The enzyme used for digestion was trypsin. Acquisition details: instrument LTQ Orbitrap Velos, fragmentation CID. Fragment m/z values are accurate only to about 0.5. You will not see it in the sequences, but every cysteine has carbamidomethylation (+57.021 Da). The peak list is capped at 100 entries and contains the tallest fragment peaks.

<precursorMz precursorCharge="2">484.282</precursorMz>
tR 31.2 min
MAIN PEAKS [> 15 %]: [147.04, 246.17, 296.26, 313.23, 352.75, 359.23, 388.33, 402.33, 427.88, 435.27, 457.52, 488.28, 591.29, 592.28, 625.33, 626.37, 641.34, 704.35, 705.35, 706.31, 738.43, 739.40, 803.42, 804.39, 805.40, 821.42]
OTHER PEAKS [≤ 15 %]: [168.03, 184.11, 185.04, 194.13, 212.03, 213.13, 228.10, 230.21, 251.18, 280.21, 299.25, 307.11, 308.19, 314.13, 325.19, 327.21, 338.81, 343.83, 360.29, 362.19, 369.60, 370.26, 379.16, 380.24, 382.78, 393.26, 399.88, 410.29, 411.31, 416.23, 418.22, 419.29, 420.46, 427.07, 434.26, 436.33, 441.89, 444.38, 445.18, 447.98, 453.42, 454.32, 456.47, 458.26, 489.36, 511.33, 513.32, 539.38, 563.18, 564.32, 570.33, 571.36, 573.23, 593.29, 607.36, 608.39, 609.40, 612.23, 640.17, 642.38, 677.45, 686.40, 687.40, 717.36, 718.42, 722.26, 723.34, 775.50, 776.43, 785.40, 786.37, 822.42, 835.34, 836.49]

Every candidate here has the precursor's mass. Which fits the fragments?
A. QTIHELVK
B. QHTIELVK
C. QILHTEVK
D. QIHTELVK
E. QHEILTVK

Option A. Matched b and y ions: 15 for A, 10 for B, 9 for C, 11 for D and 9 for E.

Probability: 99%
Fragment matches:
147.04 y1+
246.17 y2+
359.23 y3+
488.28 y4+
625.33 y5+
313.23 y5++
738.43 y6+
230.21 b2+
722.26 b6+
821.42 b7+
228.10 y2-H2O+
607.36 y5-H2O+
608.39 y5-NH3+
212.03 b2-H2O+
325.19 b3-H2O+
591.29 b5-H2O+
592.28 b5-NH3+
704.35 b6-H2O+
705.35 b6-NH3+
803.42 b7-H2O+
804.39 b7-NH3+
360.29 y3+ M+1
489.36 y4+ M+1
593.29 b5-NH3+ M+1
626.37 y5+ M+1
706.31 b6-NH3+ M+1
723.34 b6+ M+1
739.40 y6+ M+1
805.40 b7-NH3+ M+1